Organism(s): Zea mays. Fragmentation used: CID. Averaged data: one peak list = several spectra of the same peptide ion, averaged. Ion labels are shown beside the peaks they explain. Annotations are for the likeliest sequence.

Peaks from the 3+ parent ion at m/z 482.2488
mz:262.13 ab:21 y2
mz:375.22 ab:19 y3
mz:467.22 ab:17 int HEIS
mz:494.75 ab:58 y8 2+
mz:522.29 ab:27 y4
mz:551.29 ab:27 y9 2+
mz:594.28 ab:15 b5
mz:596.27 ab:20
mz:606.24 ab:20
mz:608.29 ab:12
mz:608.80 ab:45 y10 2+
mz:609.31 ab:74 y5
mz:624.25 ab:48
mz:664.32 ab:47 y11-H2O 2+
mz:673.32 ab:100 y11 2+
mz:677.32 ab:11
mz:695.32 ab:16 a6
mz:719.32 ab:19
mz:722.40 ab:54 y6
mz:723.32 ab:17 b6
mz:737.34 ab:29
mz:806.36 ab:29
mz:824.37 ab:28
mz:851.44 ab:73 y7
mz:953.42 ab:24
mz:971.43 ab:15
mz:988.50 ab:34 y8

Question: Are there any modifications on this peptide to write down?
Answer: No modifications to list.

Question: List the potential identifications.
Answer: VEDIHEISFIDK
Estimated probability: 99%